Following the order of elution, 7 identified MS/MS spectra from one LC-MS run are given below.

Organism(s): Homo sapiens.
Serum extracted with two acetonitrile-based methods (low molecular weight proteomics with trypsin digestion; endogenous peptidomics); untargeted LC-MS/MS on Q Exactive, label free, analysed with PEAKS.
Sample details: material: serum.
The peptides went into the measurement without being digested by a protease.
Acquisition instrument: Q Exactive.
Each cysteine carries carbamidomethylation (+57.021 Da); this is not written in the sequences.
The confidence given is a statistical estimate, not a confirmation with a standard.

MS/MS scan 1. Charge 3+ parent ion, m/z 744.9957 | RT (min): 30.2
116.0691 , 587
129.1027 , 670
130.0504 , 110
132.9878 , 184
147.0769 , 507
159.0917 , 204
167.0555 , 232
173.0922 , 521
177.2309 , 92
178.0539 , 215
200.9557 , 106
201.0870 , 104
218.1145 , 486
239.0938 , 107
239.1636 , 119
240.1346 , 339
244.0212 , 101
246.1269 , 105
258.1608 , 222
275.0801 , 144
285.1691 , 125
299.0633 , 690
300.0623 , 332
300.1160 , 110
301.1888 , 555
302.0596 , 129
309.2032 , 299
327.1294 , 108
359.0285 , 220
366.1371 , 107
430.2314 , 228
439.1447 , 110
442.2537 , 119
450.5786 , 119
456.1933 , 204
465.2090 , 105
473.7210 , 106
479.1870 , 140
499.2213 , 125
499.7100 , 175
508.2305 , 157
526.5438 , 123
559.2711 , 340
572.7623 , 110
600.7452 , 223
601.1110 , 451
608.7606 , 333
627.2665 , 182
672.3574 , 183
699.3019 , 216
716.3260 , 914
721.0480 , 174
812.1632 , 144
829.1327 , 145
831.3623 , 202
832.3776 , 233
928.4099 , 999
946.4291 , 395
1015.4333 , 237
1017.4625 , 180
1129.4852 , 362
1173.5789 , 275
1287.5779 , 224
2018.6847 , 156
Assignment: WVRCNPDSNSANCLEEKGP (confidence 0.99)
Precursor mass error: -1.6 ppm
Cleavages seen: 14 of 18
Species: Homo sapiens
Order not fixed by the main ion series: W1-R3, C4-N5, P6-D7
Peaks accounted for: 116.0691 (y1), 173.0922 (y2), 301.1888 (y3), 430.2314 (y4), 559.2711 (y5), 672.3574 (y6), 832.3776 (y7), 946.4291 (y8), 473.7210 (y8++), 1017.4625 (y9), 442.2537 (b3), 716.3260 (b5), 928.4099 (b7), 1015.4333 (b8), 508.2305 (b8++), 1129.4852 (b9), 608.7606 (b10++), 1287.5779 (b11), 465.2090 (y8-NH3++), 699.3019 (b5-NH3), 456.1933 (b7-NH3++), 499.2213 (b8-H2O++), 499.7100 (b8-NH3++), 258.1608 (a2), 275.0801 (int CN), 327.1294 (int NPD), 159.0917 (immonium W)

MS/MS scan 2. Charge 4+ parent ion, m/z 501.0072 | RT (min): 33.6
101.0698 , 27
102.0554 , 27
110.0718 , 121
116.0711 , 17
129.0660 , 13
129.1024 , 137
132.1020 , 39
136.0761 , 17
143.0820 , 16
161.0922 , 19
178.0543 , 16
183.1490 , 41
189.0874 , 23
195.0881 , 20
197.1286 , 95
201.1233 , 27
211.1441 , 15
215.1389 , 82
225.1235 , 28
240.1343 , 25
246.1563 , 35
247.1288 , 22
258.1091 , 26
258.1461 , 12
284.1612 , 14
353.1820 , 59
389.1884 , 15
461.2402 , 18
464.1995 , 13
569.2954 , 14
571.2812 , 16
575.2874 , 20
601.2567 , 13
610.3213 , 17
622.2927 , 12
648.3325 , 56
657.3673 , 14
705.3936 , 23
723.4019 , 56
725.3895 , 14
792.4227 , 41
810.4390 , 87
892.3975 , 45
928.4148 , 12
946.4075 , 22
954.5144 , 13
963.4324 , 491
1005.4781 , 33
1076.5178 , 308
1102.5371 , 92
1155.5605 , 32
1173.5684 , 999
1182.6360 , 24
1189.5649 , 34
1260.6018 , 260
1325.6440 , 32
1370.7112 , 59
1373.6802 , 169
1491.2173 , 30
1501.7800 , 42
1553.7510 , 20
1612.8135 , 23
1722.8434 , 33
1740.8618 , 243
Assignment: ELQEKLSPLGEEMRDRA (confidence 0.99)
Precursor mass error: +0.0 ppm
Cleavages seen: 8 of 16
Species: Homo sapiens
Order not fixed by the main ion series: E1-E4, G10-E11, E12-D15, R16-A17
Peaks accounted for: 246.1563 (y2), 389.1884 (y6++), 963.4324 (y8), 1076.5178 (y9), 1173.5684 (y10), 1260.6018 (y11), 1373.6802 (y12), 1501.7800 (y13), 946.4075 (y8-NH3), 1155.5605 (y10-H2O), 622.2927 (y11-NH3++), 1612.8135 (y14-H2O), 1740.8618 (y15-H2O), 225.1235 (b2-H2O), 353.1820 (b3-H2O), 610.3213 (b5-H2O), 723.4019 (b6-H2O), 810.4390 (b7-H2O), 102.0554 (a1), 215.1389 (a2), 183.1490 (int PL-CO), 201.1233 (int LS), 211.1441 (int PL), 240.1343 (int EK-H2O), 258.1091 (int QE), 258.1461 (int EK), 101.0698 (immonium Q)

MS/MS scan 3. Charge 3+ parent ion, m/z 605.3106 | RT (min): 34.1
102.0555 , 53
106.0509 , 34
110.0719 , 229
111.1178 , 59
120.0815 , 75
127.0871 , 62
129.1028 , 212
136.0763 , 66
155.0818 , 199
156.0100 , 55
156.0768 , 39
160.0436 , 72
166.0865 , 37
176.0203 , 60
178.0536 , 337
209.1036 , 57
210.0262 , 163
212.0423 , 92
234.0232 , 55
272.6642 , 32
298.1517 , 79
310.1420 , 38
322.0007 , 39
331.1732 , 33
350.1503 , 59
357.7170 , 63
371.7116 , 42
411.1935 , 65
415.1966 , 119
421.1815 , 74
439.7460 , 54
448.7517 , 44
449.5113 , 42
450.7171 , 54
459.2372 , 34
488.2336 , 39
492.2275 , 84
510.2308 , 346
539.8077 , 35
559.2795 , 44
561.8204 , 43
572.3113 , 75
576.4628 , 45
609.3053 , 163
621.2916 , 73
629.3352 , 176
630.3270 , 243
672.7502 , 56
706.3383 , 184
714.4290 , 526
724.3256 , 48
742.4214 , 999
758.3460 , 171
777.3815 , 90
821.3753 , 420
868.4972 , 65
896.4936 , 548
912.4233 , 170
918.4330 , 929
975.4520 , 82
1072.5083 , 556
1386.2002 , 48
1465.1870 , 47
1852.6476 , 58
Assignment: SSRQLGLPGPPDVPDHAA (confidence 0.99)
Precursor mass error: -1.0 ppm
Cleavages seen: 12 of 17
Species: Homo sapiens
Order not fixed by the main ion series: S1-R3, P14-D15, H16-A18
Peaks accounted for: 298.1517 (y3), 510.2308 (y5), 609.3053 (y6), 724.3256 (y7), 821.3753 (y8), 411.1935 (y8++), 918.4330 (y9), 975.4520 (y10), 488.2336 (y10++), 1072.5083 (y11), 331.1732 (b3), 459.2372 (b4), 572.3113 (b5), 629.3352 (b6), 742.4214 (b7), 371.7116 (b7++), 896.4936 (b9), 448.7517 (b9++), 492.2275 (y5-H2O), 450.7171 (y9-H2O++), 439.7460 (b9-H2O++), 714.4290 (a7), 868.4972 (a9), 127.0871 (int PG-CO), 155.0818 (int PG), 209.1036 (int HA), 310.1420 (int PPD), 421.1815 (int PDHA), 621.2916 (int PPDVPD), 110.0719 (immonium H)

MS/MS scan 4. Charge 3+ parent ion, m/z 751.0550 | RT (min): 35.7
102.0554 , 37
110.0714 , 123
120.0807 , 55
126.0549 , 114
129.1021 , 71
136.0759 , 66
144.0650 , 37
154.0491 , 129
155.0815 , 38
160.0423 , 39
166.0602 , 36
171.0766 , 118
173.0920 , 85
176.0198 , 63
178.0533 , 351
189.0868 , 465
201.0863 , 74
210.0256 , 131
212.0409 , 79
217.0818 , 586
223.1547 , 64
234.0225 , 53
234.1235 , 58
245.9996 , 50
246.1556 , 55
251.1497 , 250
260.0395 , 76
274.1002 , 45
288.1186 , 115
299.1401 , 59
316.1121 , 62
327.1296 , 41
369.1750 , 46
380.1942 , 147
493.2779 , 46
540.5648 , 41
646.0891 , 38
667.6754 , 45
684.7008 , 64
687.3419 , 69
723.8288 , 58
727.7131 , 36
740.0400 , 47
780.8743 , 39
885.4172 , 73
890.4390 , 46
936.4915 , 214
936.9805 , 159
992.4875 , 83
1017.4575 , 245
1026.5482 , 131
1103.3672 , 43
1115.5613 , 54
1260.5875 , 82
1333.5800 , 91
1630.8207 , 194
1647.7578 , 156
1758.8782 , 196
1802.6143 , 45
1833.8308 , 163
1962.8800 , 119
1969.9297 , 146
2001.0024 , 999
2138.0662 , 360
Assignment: LHELQEKLSPLGEEMRDRA (confidence 0.90)
Precursor mass error: +0.2 ppm
Cleavages seen: 8 of 18
Species: Homo sapiens
Order not fixed by the main ion series: E6-K7, S9-D17, R18-A19
Peaks accounted for: 246.1556 (y2), 1260.5875 (y11), 687.3419 (y12++), 1630.8207 (y14), 1758.8782 (y15), 936.4915 (y16++), 2001.0024 (y17), 667.6754 (y17+++), 2138.0662 (y18), 251.1497 (b2), 380.1942 (b3), 493.2779 (b4), 992.4875 (y17-NH3++), 936.9805 (b16-H2O++), 223.1547 (a2), 316.1121 (int GEE), 102.0554 (immonium E), 110.0714 (immonium H)

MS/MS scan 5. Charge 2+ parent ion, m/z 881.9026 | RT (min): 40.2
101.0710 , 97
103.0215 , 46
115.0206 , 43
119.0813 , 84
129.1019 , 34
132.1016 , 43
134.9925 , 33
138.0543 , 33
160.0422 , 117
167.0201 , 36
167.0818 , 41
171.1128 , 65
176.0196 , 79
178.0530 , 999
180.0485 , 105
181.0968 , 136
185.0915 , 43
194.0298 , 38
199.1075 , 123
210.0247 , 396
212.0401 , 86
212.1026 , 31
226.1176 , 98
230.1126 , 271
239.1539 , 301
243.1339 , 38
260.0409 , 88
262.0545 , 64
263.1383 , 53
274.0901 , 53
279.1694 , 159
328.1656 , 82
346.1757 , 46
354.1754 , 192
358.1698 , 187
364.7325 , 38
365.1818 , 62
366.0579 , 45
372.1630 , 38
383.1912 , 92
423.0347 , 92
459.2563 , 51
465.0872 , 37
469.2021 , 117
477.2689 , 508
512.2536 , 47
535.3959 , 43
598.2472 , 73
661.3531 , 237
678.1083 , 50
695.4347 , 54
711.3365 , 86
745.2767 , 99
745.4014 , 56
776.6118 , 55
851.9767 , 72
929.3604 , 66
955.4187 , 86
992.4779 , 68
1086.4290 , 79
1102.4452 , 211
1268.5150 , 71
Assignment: TQQPQQDEM[Oxidation]PSPTFL (confidence 0.99)
Precursor mass error: +1.5 ppm
Cleavages seen: 7 of 14
Species: Homo sapiens
Order not fixed by the main ion series: T1-Q2, P4-Q6, D7-M9, P10-S11, P12-T13
Peaks accounted for: 132.1016 (y1), 279.1694 (y2), 477.2689 (y4), 661.3531 (y6), 230.1126 (b2), 358.1698 (b3), 711.3365 (b6), 1102.4452 (b9), 459.2563 (y4-H2O), 212.1026 (b2-H2O), 1268.5150 (b11-H2O), 328.1656 (int PTF-H2O), 346.1757 (int PTF), 354.1754 (int QQP), 383.1912 (int PSPT), 469.2021 (int PQQD), 598.2472 (int PQQDE), 745.2767 (int PQQDEM[Oxidation]), 101.0710 (immonium Q)

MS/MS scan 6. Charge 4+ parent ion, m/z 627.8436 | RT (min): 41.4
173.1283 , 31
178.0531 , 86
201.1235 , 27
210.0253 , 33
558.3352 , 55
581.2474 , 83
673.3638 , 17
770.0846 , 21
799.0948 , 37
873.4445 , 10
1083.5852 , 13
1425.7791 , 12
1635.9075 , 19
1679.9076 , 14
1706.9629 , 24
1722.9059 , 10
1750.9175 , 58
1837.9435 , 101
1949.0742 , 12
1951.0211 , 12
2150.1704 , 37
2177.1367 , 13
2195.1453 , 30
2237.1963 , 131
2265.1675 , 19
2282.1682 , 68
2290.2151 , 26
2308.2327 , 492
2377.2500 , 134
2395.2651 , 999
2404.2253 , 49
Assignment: ISASAEELRQRLAPLAEDVRGNL (confidence 0.90)
Precursor mass error: -0.1 ppm
Cleavages seen: 10 of 22
Species: Homo sapiens
Order not fixed by the main ion series: A5-A13, P14-L15, V19-N22
Peaks accounted for: 558.3352 (y5), 673.3638 (y6), 873.4445 (y8), 1083.5852 (y10), 2150.1704 (y19), 2237.1963 (y20), 2308.2327 (y21), 770.0846 (y21+++), 2395.2651 (y22), 799.0948 (y22+++), 201.1235 (b2), 1425.7791 (b13), 1635.9075 (b15), 1706.9629 (b16), 1951.0211 (b18), 2377.2500 (b22), 2290.2151 (y21-H2O), 173.1283 (a2)

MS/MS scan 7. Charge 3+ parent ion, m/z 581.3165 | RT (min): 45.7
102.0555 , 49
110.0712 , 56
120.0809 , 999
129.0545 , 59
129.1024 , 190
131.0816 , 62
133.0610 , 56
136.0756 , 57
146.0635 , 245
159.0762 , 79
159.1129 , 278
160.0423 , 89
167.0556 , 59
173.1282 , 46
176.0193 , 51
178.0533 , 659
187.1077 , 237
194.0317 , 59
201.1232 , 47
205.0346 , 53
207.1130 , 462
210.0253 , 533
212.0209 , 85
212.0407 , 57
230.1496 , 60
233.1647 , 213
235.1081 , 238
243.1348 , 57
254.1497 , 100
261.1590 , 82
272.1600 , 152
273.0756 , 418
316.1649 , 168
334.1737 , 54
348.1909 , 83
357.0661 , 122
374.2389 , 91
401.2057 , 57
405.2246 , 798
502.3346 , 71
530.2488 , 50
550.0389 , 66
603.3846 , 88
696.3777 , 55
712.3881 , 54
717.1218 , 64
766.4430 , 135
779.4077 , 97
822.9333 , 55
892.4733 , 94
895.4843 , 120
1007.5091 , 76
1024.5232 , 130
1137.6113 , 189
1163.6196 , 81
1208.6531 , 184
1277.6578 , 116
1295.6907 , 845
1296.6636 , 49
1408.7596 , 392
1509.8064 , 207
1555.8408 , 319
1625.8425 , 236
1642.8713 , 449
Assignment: VSFLSALEEYTKKLN (confidence 0.99)
Precursor mass error: -1.2 ppm
Cleavages seen: 13 of 14
Species: Homo sapiens
Order not fixed by the main ion series: K13-L14
Peaks accounted for: 133.0610 (y1), 374.2389 (y3), 502.3346 (y4), 603.3846 (y5), 766.4430 (y6), 895.4843 (y7), 1024.5232 (y8), 1137.6113 (y9), 1208.6531 (y10), 1295.6907 (y11), 1408.7596 (y12), 1555.8408 (y13), 1642.8713 (y14), 187.1077 (b2), 334.1737 (b3), 1007.5091 (y8-NH3), 1277.6578 (y11-H2O), 696.3777 (y12-NH3++), 1625.8425 (y14-NH3), 316.1649 (b3-H2O), 159.1129 (a2), 131.0816 (int SA-CO), 159.0762 (int SA), 173.1282 (int LS-CO), 201.1232 (int LS), 207.1130 (int SF-CO), 230.1496 (int TK), 233.1647 (int FL-CO), 235.1081 (int SF), 243.1348 (int LE), 254.1497 (int LSA-H2O), 261.1590 (int FL), 272.1600 (int LSA), 348.1909 (int SFL), 401.2057 (int SALE), 102.0555 (immonium E), 120.0809 (immonium F), 136.0756 (immonium Y)